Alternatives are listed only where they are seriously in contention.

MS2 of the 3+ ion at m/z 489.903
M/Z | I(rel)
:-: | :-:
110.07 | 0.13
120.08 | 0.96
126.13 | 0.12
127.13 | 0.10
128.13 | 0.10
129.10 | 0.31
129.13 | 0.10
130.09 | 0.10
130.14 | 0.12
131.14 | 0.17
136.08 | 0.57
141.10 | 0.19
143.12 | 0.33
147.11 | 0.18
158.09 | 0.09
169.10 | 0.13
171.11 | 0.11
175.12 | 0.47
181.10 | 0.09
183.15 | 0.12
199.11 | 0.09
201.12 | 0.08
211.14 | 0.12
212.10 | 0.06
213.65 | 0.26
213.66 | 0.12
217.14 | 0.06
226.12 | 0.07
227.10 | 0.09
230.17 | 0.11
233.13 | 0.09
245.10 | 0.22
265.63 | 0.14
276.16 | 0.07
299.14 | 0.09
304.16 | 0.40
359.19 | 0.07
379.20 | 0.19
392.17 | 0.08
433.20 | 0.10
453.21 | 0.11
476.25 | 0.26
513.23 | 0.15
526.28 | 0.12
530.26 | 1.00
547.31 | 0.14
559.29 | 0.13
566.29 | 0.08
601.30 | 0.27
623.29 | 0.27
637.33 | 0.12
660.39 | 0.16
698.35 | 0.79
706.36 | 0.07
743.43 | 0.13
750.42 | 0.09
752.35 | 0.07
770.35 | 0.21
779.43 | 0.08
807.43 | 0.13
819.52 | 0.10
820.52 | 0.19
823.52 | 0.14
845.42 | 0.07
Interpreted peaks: 120.08: immonium F, 136.08: immonium Y, 141.10: internal PA-CO, 158.09: y1-NH3, 169.10: internal PA, 175.12: y1, 181.10: b3-H2O(2+), 199.11: b2-NH3, 227.10: internal PE, 245.10: internal PM[+15.9949], 265.63: y4(2+), 304.16: y2, 379.20: b3, 392.17: internal PM[+15.9949]F, 433.20: y3, 476.25: b4, 513.23: y4-NH3, 530.26: y4, 559.29: b5-CH4SO, 601.30: y5, 623.29: b5, 698.35: y6, 706.36: b6-CH4SO, 752.35: b6-H2O, 770.35: b6, 845.42: y7
Sequences that fit:
  KSYPM[+15.9949]FPAPEER, probability 99%
Elemental formula: C66H98N16O20S
Theoretical neutral mass: 1466.6864 Da
Explained intensity: 60%
Bonds covered: 9 of 11
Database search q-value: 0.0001
Protein match: Cleavage and polyadenylation specificity factor subunit 2 (CPSF2, Q9P2I0)
Taxon: Homo sapiens
Measured neutral mass: 1466.687 Da
Residues whose order the peaks leave open: K1-Y3

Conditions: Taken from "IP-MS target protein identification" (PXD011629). Conditions of this sample: material: SDS-PAGE gel band of immunoprecipitate; treatment: immunoprecipitation with monoclonal antibody; extract: antibody pull-down, in-gel digest. The protease used was trypsin. Acquired with HCD fragmentation.